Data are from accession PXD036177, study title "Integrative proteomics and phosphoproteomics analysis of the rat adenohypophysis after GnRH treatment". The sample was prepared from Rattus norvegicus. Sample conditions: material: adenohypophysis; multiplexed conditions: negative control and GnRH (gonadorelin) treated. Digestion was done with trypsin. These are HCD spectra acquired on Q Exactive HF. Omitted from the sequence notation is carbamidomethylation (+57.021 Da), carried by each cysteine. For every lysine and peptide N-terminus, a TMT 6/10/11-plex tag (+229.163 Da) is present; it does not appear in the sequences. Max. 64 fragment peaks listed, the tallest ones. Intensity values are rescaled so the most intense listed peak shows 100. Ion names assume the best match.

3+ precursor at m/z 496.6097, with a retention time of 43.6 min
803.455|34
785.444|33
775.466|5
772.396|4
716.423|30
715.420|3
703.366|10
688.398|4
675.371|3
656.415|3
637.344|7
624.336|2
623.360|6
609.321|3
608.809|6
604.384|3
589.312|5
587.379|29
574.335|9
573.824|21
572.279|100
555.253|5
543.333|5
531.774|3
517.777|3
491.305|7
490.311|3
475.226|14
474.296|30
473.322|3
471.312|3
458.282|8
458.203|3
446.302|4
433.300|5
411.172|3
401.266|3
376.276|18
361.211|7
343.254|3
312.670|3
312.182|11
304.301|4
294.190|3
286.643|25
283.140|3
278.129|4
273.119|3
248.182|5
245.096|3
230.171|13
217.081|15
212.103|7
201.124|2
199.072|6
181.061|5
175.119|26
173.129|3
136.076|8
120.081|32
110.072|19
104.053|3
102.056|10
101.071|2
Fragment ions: 175.119 y1 +R, 475.226 y4 +NAD, 572.279 y5 +P, 286.643 y5++, 772.396 y7 +SI, 361.211 b1 +M, 474.296 b2 +I, 587.379 b3 +L, 716.423 b4 +E, 803.455 b5 +S, 273.119 y2-NH3, 458.203 y4-NH3, 555.253 y5-NH3, 278.129 y5-NH3++, 785.444 b5-H2O, 446.302 a2, 173.129 internal SI-CO, 199.072 internal ES-H2O, 201.124 internal SI, 212.103 internal PN, 217.081 internal ES, 283.140 internal PNA, 102.056 immonium E, 104.053 immonium M, 230.171 whole tag
Hits:
* MILESIPNADR (0.99)
Modifications: only the fixed ones; Formula: C61[13C]4H111N16[15N]O20S; Theoretical neutral mass: 1486.8017 Da; Precursor mass error: +3.8 ppm; Bonds covered: 8 of 10; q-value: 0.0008; Protein: N-alpha-acetyltransferase 35, NatC auxiliary subunit (Naa35, Q6DKG0); Protein positions: 668-678; Measured neutral mass: 1486.807 Da; Stretches of unproven order: N8-D10